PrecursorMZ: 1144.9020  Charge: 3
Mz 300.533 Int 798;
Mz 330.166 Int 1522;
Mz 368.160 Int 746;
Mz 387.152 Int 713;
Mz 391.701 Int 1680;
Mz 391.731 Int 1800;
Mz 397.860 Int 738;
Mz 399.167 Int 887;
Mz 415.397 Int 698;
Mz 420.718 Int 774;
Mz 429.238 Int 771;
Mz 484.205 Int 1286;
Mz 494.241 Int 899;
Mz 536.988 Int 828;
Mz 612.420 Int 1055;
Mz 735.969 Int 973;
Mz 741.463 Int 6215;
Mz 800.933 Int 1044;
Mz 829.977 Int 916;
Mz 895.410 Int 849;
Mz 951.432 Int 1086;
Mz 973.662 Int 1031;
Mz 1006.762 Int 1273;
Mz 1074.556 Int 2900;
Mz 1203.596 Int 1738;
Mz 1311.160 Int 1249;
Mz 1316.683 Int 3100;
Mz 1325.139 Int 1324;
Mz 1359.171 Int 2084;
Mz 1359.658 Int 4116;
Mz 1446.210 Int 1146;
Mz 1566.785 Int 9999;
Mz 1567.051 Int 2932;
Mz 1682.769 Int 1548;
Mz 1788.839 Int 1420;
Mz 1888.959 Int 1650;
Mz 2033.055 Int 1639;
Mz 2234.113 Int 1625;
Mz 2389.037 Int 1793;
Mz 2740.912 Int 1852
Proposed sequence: VSLEWTPPSSDGGSPITEYLIESMDERPIVK
Conf.: probable
Chemical formula: C152H238N36O52S | Calculated mass: 3431.6807 Da | Mass error: +1.0 ppm | Share of listed intensity explained: 35% | Protein match: Titin (A0A5K4F423) | Residues: 1128-1158 | Observed mass: 3431.684 Da | Order not fixed by the main ion series: V1-E4, W5-T6, P7-D11, G12-S14, P15-L20, S23-D25, R27-K31
Fragment matches:
  330.166 int(SLE)
  387.152 int(PSSD)
  429.238 b4
  484.205 int(PPSSD)
  612.420 y5
  741.463 y6
  1074.556 y9
  1203.596 y10
  1316.683 y11
  1359.171 y25^2
  2033.055 y17
  2234.113 y20

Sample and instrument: The analysed material came from Schistosoma mansoni. Conditions of this sample: material: esophageal fragment; time: adult, 45 days after mouse infection. The digestion used trypsin.